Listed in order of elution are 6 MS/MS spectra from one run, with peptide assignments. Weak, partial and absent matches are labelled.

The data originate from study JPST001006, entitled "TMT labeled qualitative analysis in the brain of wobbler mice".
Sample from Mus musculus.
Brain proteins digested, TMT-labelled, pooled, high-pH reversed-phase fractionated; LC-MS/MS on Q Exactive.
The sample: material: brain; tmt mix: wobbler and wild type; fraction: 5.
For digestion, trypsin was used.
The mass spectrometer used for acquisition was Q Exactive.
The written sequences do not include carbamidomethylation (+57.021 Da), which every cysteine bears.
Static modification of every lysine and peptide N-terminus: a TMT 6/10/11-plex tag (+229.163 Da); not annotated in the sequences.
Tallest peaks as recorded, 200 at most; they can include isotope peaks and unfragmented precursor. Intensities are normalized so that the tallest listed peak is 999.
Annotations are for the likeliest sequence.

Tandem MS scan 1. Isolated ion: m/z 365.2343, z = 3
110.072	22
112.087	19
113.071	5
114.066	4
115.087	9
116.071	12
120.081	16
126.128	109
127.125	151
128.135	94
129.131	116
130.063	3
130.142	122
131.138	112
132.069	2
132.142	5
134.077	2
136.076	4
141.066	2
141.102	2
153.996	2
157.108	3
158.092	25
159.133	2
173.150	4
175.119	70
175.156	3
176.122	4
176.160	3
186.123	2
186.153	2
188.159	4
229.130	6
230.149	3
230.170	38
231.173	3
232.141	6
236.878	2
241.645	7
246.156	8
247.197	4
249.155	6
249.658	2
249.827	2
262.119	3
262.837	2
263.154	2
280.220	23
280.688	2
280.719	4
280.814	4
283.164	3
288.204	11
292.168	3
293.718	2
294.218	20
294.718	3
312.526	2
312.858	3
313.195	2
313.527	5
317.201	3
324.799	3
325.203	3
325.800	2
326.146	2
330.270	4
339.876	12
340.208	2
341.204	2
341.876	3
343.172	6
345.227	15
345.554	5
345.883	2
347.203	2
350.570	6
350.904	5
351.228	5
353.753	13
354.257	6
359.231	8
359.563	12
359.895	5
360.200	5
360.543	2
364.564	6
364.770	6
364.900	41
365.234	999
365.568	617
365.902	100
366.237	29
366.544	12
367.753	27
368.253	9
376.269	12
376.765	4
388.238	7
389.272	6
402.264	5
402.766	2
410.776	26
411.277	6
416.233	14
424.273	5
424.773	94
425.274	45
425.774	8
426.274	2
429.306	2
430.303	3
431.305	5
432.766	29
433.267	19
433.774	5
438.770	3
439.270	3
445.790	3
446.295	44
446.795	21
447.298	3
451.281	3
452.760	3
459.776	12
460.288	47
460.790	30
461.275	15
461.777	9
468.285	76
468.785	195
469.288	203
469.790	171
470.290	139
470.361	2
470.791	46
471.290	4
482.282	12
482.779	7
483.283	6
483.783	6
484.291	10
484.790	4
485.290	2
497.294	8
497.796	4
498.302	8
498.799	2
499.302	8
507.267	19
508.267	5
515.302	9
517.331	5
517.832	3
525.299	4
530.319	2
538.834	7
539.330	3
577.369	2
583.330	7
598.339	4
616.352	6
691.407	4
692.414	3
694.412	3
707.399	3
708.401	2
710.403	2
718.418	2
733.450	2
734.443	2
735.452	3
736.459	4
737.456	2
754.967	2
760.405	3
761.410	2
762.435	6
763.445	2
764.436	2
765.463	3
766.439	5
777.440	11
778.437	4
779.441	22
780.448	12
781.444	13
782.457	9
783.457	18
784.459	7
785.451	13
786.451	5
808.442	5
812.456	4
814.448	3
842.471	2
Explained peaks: no ion series assigned
Hits: unknown

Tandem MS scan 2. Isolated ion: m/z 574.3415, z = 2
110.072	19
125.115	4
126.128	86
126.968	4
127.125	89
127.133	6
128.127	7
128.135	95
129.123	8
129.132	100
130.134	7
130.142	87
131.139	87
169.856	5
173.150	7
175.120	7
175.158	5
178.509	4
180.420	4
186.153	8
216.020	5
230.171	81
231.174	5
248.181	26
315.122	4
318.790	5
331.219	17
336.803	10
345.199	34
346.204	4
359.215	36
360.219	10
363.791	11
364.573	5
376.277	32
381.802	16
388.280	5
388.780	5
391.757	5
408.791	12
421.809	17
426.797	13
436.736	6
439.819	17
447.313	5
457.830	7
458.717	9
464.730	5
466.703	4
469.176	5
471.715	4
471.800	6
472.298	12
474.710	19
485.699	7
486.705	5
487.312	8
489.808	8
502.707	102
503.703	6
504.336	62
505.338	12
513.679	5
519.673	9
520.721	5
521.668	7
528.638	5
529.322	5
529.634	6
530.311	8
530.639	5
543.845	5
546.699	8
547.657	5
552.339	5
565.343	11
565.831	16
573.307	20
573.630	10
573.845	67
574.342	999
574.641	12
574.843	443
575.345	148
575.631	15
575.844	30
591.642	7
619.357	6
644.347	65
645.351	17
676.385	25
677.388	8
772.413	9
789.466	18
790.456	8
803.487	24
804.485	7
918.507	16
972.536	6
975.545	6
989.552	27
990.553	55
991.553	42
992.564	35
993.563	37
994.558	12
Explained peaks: no ion series assigned
Hits: not identified

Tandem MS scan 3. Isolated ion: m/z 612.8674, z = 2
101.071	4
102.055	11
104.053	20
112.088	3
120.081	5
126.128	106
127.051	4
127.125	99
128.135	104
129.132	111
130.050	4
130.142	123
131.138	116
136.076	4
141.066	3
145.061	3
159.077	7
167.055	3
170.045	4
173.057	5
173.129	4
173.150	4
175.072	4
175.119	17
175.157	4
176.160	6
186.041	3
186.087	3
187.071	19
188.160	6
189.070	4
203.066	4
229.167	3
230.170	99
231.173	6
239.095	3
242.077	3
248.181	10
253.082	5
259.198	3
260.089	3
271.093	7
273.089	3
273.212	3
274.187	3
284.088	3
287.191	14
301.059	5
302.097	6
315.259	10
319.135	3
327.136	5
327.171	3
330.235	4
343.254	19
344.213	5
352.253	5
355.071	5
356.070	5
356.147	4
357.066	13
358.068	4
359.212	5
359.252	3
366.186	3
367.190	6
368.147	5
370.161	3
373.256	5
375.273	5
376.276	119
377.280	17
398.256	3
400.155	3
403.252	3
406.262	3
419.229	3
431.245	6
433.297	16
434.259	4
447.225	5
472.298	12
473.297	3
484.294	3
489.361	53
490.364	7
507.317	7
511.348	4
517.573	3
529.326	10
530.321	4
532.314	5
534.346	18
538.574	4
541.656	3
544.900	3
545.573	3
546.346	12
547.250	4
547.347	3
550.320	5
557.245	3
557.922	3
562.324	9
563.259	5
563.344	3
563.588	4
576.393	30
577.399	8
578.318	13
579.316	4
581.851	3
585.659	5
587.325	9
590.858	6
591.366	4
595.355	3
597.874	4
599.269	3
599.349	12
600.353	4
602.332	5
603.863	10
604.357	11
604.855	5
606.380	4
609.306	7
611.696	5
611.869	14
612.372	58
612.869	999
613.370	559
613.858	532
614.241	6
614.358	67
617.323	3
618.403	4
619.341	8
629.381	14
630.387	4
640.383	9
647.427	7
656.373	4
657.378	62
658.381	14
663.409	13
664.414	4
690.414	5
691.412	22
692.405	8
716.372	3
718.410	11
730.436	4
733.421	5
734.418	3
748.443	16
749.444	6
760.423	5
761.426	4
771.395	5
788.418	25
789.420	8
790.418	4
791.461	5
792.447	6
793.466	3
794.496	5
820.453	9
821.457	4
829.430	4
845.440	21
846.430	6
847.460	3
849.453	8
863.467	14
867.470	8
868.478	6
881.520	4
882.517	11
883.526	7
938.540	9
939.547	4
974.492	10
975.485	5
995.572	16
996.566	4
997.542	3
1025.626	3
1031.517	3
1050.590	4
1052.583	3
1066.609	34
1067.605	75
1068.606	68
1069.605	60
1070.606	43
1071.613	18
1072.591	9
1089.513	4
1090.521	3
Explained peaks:
376.276,y1 +K
433.297,y2 +G
534.346,y3 +T
647.427,y4 +L
794.496,y5 +F
881.520,y6 +S
938.540,y7 +G
287.191,b1 +G
344.213,b2 +G
431.245,b3 +S
578.318,b4 +F
792.447,b6 +LT
849.453,b7 +G
359.252,y1-NH3
259.198,a1
403.252,a3
550.320,a4
603.863,precursor-H2O^2
604.357,precursor-NH3^2
612.869,precursor^2
419.229,FLTG internal
120.081,Imm-F
230.170,cleaved tag
126.128,reporter
127.125,reporter
128.135,reporter
129.132,reporter
130.142,reporter
131.138,reporter
231.173,cleaved tag M+1
377.280,y1 M+1
604.855,precursor-NH3^2 M+1
613.370,precursor^2 M+1
939.547,y7 M+1
Hits:
#1 GGSFLTGK (confidence 85%)

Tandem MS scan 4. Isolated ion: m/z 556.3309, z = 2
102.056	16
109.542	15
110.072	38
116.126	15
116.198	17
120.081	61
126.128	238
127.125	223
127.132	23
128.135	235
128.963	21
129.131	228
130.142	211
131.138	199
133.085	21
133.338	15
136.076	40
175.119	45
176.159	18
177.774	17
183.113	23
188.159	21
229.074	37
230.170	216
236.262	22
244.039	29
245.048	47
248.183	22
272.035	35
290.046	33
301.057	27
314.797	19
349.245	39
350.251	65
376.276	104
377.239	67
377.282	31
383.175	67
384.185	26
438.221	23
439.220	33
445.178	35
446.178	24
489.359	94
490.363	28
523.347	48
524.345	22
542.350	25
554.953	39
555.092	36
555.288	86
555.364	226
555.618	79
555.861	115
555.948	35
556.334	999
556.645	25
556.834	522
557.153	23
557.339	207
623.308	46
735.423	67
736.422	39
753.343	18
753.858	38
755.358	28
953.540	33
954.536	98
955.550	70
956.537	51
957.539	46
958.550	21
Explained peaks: no ion series assigned
Hits: no confident match

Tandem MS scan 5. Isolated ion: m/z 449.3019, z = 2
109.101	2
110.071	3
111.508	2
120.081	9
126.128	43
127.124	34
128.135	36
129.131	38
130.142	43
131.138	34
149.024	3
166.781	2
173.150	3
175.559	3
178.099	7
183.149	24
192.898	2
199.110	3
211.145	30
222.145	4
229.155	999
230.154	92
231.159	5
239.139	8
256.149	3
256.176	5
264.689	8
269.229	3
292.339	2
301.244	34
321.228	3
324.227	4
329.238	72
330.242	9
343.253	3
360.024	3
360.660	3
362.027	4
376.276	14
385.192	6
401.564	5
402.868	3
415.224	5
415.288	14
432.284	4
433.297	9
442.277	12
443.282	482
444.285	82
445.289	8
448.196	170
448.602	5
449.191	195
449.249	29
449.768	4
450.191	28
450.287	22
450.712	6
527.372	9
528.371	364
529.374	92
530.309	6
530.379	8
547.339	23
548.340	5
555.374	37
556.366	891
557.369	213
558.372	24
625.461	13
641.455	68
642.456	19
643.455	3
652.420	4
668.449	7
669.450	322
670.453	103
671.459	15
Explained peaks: no ion series assigned
Hits: unknown

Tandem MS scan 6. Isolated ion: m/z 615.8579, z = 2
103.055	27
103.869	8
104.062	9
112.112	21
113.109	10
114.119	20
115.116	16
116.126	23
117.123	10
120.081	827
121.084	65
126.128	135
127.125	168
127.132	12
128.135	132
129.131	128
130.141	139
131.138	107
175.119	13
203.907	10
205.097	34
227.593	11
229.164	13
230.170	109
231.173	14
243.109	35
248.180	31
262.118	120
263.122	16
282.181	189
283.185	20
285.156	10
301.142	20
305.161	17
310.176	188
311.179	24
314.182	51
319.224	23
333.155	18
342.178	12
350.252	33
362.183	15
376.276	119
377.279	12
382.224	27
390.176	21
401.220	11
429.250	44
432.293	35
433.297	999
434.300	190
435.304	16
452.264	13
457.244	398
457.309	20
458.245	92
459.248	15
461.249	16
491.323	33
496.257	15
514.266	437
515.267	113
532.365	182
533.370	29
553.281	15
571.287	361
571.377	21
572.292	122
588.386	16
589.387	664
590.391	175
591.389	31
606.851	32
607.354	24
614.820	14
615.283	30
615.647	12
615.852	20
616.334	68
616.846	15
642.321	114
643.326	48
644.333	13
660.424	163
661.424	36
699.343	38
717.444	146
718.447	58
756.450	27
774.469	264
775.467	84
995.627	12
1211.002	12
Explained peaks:
376.276,y1 +K
433.297,y2 +G
532.365,y3 +V
589.387,y4 +G
660.424,y5 +A
571.287,b3 +EDP
699.343,b5 +AG
571.377,y4-H2O
553.281,b3-H2O
606.851,precursor-H2O^2
285.156,AGVG internal
230.170,cleaved tag
126.128,reporter
127.125,reporter
127.132,reporter
128.135,reporter
129.131,reporter
130.141,reporter
131.138,reporter
231.173,cleaved tag M+1
377.279,y1 M+1
434.300,y2 M+1
435.304,y2 M+2
533.370,y3 M+1
572.292,b3 M+1
590.391,y4 M+1
591.389,y4 M+2
607.354,precursor-H2O^2 M+1
661.424,y5 M+1
Hits:
#1 EDPAGVGK (confidence 65%)